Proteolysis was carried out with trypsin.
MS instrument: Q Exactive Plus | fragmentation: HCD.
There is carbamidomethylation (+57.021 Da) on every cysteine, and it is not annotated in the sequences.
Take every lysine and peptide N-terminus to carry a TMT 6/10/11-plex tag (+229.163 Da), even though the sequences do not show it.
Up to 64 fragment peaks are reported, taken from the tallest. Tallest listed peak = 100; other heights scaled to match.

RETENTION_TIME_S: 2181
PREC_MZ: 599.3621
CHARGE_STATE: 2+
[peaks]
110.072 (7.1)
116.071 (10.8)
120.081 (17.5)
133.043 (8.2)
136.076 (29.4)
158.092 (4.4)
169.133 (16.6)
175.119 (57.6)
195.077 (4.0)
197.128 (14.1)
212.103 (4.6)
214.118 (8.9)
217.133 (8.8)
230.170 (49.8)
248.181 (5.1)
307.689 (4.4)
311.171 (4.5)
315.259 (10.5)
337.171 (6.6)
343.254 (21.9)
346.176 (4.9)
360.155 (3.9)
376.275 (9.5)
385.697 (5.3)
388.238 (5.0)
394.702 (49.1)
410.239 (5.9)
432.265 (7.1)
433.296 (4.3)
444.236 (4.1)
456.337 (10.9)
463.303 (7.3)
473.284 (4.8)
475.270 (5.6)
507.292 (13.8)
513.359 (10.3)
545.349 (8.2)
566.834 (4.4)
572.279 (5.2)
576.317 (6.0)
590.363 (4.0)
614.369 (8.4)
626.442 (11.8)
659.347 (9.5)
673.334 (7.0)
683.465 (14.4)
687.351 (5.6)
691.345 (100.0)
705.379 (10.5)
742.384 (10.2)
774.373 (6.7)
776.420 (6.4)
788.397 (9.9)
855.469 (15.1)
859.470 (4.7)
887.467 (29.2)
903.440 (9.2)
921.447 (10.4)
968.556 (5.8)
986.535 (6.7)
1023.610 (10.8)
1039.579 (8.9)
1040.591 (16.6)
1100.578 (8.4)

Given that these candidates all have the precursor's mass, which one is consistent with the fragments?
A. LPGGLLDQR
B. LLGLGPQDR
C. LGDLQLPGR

Answer: B (LLGLGPQDR).

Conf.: 0.99
Matched peaks: 158.092 = y1-17, 175.119 = y1, 230.170 = intact tag, 315.259 = a1, 343.254 = b1, 456.337 = b2, 513.359 = b3, 572.279 = y5, 590.363 = precursor-18^2, 626.442 = b4, 683.465 = b5, 742.384 = y7, 855.469 = y8, 1023.610 = b8